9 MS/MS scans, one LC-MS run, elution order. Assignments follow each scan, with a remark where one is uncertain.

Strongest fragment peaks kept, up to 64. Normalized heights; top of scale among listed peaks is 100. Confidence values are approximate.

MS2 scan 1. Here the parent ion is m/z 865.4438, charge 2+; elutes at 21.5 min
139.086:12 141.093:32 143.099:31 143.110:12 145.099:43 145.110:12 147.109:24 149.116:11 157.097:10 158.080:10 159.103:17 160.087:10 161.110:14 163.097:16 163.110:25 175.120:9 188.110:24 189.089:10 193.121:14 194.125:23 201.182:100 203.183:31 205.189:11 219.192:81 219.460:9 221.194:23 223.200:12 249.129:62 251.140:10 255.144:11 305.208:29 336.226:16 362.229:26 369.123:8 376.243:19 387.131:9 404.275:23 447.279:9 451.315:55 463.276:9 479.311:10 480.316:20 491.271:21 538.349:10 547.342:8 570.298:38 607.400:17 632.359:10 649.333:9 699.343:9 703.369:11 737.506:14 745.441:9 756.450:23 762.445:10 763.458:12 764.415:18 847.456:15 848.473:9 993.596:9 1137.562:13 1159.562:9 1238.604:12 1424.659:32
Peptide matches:
1) [+304.2054]-GETGPQGVEGPSGPR as its M+1 isotope (prob. 0.85)
Assigned peaks: 175.120 -> y1, 255.144 -> y2-NH3, 362.229 -> b1, 463.276 -> a2, 491.271 -> b2, 570.298 -> y6, 649.333 -> b4, 699.343 -> y7, 1137.562 -> y12, 1238.604 -> y13

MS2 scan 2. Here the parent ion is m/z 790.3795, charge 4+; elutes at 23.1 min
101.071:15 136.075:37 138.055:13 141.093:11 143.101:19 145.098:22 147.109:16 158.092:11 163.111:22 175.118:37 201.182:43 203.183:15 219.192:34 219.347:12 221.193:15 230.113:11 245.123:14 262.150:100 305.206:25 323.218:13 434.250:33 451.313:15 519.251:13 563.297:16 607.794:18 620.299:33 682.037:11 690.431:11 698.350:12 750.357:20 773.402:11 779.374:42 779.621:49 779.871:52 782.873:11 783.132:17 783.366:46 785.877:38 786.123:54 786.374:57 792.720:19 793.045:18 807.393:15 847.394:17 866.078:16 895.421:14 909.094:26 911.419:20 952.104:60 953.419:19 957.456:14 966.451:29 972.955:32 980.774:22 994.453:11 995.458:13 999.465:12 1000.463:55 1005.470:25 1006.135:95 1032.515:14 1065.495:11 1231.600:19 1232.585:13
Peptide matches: unidentified

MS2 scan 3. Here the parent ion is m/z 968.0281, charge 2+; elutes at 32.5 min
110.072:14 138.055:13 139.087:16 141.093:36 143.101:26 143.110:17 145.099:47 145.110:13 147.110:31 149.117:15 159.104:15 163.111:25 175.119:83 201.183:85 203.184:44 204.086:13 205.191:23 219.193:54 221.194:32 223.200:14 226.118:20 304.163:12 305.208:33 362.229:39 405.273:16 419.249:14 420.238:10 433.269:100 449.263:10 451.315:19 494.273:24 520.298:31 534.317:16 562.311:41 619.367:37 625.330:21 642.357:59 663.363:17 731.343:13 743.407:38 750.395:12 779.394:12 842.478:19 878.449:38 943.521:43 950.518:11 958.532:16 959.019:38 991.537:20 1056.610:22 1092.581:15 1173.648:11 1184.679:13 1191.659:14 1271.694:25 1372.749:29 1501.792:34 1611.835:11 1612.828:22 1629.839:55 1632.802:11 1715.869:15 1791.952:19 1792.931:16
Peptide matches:
1) [+304.2054]-QETSQITVTPQIER as its M+1 isotope (prob. 0.99)
Assigned peaks: 175.119 -> y1, 226.118 -> int. PQ, 304.163 -> y2, 405.273 -> a1, 433.269 -> b1, 520.298 -> y9-NH3 2+, 534.317 -> a2, 562.311 -> b2, 625.330 -> y5-NH3, 642.357 -> y5, 663.363 -> b3, 743.407 -> y6, 750.395 -> b4, 842.478 -> y7, 878.449 -> b5, 943.521 -> y8, 958.532 -> precursor-H2O 2+, 959.019 -> precursor-NH3 2+, 991.537 -> b6, 1056.610 -> y9, 1092.581 -> b7, 1173.648 -> b8-H2O, 1184.679 -> y10, 1191.659 -> b8, 1271.694 -> y11, 1372.749 -> y12, 1501.792 -> y13

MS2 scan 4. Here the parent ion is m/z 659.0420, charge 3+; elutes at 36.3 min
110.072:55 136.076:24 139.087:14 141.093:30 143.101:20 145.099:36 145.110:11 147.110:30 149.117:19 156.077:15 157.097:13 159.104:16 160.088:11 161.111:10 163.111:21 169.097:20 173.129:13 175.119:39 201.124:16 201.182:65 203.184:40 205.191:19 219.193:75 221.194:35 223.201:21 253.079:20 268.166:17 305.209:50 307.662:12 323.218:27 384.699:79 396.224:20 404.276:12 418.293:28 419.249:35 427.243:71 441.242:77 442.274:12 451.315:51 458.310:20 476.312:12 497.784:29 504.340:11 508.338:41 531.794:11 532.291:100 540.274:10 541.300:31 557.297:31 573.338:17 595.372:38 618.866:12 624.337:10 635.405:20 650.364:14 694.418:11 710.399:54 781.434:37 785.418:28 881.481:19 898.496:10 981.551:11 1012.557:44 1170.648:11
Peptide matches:
1) [+304.2054]-HDGPGLLSLAN[+0.9840]SGK[+304.2054] (prob. 0.99)
Assigned peaks: 110.072 -> imm H, 268.166 -> int. PGL, 307.662 -> b3 2+, 384.699 -> b5 2+, 441.242 -> b6 2+, 442.274 -> b1, 451.315 -> y1, 497.784 -> b7 2+, 508.338 -> y2, 532.291 -> b8-H2O 2+, 541.300 -> b8 2+, 557.297 -> b2, 595.372 -> y3, 710.399 -> y4, 781.434 -> y5, 881.481 -> b6, 981.551 -> y7

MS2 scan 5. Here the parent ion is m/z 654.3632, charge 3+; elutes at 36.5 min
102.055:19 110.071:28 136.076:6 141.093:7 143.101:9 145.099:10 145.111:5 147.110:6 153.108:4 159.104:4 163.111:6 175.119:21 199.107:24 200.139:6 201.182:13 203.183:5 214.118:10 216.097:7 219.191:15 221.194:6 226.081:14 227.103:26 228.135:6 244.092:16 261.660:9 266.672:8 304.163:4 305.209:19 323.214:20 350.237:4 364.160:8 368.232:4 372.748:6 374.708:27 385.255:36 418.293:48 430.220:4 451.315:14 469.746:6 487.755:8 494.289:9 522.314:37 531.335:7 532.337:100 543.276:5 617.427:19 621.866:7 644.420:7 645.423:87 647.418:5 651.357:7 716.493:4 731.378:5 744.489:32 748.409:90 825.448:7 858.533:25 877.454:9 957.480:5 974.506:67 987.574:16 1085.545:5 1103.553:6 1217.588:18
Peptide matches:
1) [+304.2054]-INLVNEPEPEHPLR (prob. 0.99)
Assigned peaks: 102.055 -> imm E, 110.071 -> imm H, 175.119 -> y1, 199.107 -> int. EP-CO, 200.139 -> int. NL-CO, 214.118 -> int. VN, 216.097 -> int. NE-CO, 226.081 -> int. NE-H2O, 227.103 -> int. EP, 228.135 -> int. NL, 244.092 -> int. NE, 261.660 -> y4 2+, 364.160 -> int. PEH, 368.232 -> y3-NH3, 374.708 -> y6 2+, 385.255 -> y3, 418.293 -> b1, 430.220 -> y7-H2O 2+, 487.755 -> y8 2+, 522.314 -> y4, 532.337 -> b2, 543.276 -> y9-H2O 2+, 617.427 -> a3, 645.423 -> b3, 651.357 -> y5, 716.493 -> a4, 731.378 -> y6-NH3, 744.489 -> b4, 748.409 -> y6, 858.533 -> b5, 877.454 -> y7, 957.480 -> y8-NH3, 974.506 -> y8, 987.574 -> b6, 1085.545 -> y9-H2O, 1103.553 -> y9, 1217.588 -> y10

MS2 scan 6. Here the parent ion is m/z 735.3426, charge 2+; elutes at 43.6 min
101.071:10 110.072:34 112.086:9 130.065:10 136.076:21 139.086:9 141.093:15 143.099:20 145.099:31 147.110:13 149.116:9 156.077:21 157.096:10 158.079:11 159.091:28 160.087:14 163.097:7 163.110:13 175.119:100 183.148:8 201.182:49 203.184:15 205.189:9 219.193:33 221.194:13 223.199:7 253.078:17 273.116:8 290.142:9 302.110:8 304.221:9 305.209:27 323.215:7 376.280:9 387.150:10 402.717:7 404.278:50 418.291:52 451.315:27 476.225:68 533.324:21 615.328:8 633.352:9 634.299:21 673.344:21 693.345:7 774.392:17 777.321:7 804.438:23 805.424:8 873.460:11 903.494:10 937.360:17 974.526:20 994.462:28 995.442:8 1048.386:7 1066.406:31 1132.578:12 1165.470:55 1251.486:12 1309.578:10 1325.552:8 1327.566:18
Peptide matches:
1) [+304.2054]-VEC[+57.0215]WDWDR (prob. 0.98)
Assigned peaks: 112.086 -> imm R-NH3, 159.091 -> imm W, 175.119 -> y1, 273.116 -> y2-NH3, 290.142 -> y2, 376.280 -> a1, 404.278 -> b1, 476.225 -> y3, 533.324 -> b2, 693.345 -> b3, 777.321 -> y5, 937.360 -> y6, 994.462 -> b5, 1048.386 -> y7-H2O, 1066.406 -> y7

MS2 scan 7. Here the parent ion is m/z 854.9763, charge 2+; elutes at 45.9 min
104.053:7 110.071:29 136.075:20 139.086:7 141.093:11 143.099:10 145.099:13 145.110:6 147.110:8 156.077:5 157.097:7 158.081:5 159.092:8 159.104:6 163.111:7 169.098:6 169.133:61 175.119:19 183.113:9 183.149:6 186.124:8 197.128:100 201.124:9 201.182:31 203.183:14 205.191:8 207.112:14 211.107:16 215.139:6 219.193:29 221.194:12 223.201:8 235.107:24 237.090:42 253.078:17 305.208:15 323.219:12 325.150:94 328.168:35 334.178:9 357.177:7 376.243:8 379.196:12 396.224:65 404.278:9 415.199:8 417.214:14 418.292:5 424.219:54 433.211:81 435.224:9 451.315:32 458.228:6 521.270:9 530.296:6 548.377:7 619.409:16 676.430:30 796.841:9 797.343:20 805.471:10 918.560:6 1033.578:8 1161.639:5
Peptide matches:
1) SFVTLQDLEGPAK[+304.2054] (prob. 0.99)
Assigned peaks: 207.112 -> a2, 235.107 -> b2, 334.178 -> b3, 417.214 -> b4-H2O, 435.224 -> b4, 451.315 -> y1, 530.296 -> b5-H2O, 619.409 -> y3, 676.430 -> y4, 805.471 -> y5, 918.560 -> y6, 1033.578 -> y7, 1161.639 -> y8

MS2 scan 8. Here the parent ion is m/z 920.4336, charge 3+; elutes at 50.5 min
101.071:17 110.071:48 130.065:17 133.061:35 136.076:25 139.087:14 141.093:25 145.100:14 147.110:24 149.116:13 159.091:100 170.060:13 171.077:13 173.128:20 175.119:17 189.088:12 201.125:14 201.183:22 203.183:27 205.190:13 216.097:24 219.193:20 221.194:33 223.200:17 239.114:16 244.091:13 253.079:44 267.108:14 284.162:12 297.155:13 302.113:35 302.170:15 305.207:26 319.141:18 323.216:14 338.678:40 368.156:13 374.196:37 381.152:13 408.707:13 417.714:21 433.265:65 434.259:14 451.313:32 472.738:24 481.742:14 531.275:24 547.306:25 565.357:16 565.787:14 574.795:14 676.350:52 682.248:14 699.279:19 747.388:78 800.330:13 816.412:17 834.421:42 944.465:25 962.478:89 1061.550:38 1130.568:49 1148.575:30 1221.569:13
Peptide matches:
1) [+304.2054]-QNEASQVSITSTDFFTHENWN (prob. 0.99)
Assigned peaks: 101.071 -> imm Q, 110.071 -> imm H, 133.061 -> y1, 159.091 -> imm W, 171.077 -> int. TS-H2O, 189.088 -> int. TS, 216.097 -> int. SQ, 239.114 -> int. TH, 244.091 -> int. NE, 267.108 -> int. HE, 302.113 -> y2-NH3, 302.170 -> int. SIT, 319.141 -> y2, 368.156 -> int. THE, 381.152 -> int. HEN, 433.265 -> b1, 547.306 -> b2, 676.350 -> b3, 682.248 -> y5-NH3, 699.279 -> y5, 747.388 -> b4, 800.330 -> y6, 816.412 -> b5-H2O, 834.421 -> b5, 944.465 -> b6-H2O, 962.478 -> b6, 1061.550 -> b7, 1130.568 -> b8-H2O, 1148.575 -> b8

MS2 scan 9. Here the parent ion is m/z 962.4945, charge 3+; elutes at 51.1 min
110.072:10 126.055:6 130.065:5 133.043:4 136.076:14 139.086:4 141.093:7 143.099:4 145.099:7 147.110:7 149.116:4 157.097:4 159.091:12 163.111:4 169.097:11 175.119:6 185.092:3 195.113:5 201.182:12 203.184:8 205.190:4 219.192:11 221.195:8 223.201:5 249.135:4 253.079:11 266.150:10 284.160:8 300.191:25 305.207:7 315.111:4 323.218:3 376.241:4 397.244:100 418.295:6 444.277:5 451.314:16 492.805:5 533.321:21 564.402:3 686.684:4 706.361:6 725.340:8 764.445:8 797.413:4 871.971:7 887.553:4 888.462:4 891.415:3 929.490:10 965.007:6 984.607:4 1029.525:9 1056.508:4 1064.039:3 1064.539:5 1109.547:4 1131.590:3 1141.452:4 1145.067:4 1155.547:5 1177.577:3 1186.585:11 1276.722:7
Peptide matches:
1) [+304.2054]-LDYRPVIDHTLDDAEC[+57.0215]ATVPPAI (prob. 0.99)
Assigned peaks: 110.072 -> imm H, 133.043 -> imm C(cam), 136.076 -> imm Y, 169.097 -> int. PA, 195.113 -> int. PP, 266.150 -> int. PPA, 300.191 -> y3, 397.244 -> y4, 418.295 -> b1, 533.321 -> b2, 871.971 -> b12 2+, 929.490 -> b13 2+, 965.007 -> b14 2+, 1029.525 -> b15 2+, 1109.547 -> b16 2+, 1145.067 -> b17 2+, 1186.585 -> b18-H2O 2+, 1276.722 -> b8

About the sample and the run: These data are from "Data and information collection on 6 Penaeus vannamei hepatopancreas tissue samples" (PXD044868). The sample comes from Penaeus vannamei. Sample conditions: material: hepatopancreas; treatment: white spot syndrome virus infection; time: 12 h post infection. Peptides were produced with trypsin as the protease. Instrument used: Q Exactive HF.